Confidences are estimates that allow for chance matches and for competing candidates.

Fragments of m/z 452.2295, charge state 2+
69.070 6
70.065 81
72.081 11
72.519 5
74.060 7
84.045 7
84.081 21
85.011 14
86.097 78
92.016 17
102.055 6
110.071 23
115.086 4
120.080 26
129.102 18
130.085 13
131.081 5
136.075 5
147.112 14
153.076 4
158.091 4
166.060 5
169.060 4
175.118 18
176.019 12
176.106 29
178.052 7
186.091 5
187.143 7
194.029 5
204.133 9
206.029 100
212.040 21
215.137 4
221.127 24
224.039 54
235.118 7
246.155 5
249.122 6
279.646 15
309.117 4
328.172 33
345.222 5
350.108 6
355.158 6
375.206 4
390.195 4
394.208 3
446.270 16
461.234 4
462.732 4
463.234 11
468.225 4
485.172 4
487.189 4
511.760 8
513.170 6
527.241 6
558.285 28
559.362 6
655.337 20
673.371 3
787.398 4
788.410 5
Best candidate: FTPPAGEGK - confident
Modifications: none; Elemental formula: C41H62N10O13; Intensity explained: 38%; Cleavages seen: 6 of 8; Organism: Nitrospira moscoviensis; Measured neutral mass: 902.444 Da; Residues the ladder does not order: F1-T2, G6-E7
Fragment ions:
69.070 6 none
70.065 81 P immonium
72.081 11 none
72.519 5 none
74.060 7 T immonium
84.045 7 E-H2O immonium
84.081 21 K-NH3 immonium
85.011 14 none
86.097 78 none
92.016 17 none
102.055 6 E immonium
110.071 23 none
115.086 4 none
120.080 26 F immonium
129.102 18 y1-H2O
130.085 13 y1-NH3
131.081 5 none
136.075 5 none
147.112 14 y1
153.076 4 none
158.091 4 none
166.060 5 none
169.060 4 none
175.118 18 none
176.019 12 none
176.106 29 none
178.052 7 none
186.091 5 none
187.143 7 none
194.029 5 none
204.133 9 y2
206.029 100 none
212.040 21 none
215.137 4 none
221.127 24 a2
224.039 54 none
235.118 7 none
246.155 5 none
249.122 6 b2
279.646 15 y6++
309.117 4 none
328.172 33 y7++
345.222 5 none
350.108 6 none
355.158 6 PAGE internal
375.206 4 none
390.195 4 y4
394.208 3 none
446.270 16 none
461.234 4 y5
462.732 4 none
463.234 11 none
468.225 4 none
485.172 4 none
487.189 4 none
511.760 8 none
513.170 6 none
527.241 6 none
558.285 28 y6
559.362 6 none
655.337 20 y7
673.371 3 none
787.398 4 none
788.410 5 none

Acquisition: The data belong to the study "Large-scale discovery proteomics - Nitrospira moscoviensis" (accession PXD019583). The biological material was derived from Nitrospira moscoviensis. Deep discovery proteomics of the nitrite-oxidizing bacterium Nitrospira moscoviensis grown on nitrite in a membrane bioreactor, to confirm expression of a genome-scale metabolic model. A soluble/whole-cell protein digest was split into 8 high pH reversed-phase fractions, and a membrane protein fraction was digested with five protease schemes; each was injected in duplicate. Sample details: run type: fraction series; strain: M-1; genome: NZ_CP011801.1; material: cells; medium: NOB mineral salts medium with nitrite; setting: membrane bioreactor, steady state; extract: soluble protein fraction, high pH reversed-phase fractionated; fraction: high pH fraction 2. The sample was digested using trypsin. The instrument used was Q Exactive.